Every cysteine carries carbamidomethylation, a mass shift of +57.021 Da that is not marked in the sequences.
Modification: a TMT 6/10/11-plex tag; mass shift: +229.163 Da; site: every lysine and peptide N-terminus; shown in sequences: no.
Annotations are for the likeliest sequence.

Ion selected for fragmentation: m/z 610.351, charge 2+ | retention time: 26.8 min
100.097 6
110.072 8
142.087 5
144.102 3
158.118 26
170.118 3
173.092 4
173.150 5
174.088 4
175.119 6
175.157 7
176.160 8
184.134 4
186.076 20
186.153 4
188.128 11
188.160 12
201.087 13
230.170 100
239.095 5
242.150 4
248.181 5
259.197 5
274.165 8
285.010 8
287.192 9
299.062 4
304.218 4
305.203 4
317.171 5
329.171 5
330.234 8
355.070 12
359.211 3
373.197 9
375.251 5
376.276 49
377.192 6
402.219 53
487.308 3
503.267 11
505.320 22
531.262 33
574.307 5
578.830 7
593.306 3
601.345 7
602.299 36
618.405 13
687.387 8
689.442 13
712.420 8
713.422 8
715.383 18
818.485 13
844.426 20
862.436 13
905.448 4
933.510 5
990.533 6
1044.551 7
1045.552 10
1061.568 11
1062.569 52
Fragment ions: 376.276 y(1)+ +K, 505.320 y(2)+ +E, 618.405 y(3)+ +I, 689.442 y(4)+ +A, 818.485 y(5)+ +E, 933.510 y(6)+ +D, 287.192 b(1)+ +G, 402.219 b(2)+ +D, 531.262 b(3)+ +E, 602.299 b(4)+ +A, 715.383 b(5)+ +I, 844.426 b(6)+ +E, 487.308 y(2)-H2O+, 259.197 a(1)+, 503.267 a(3)+, 574.307 a(4)+, 687.387 a(5)+, 601.345 parent-H2O++, 230.170 cleaved tag
First choice: GDEAIEK - 0.85; or GDEALEK - 0.15
Molecular formula: C47[13C]8H92N10[15N]2O18
Bonds covered: 6 of 6
Measured neutral mass: 1218.687 Da
Residues whose order the peaks leave open: none

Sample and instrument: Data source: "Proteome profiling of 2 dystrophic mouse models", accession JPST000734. Taxon: Mus musculus. The digest was prepared with trypsin. Instrument and fragmentation method: Q Exactive, HCD.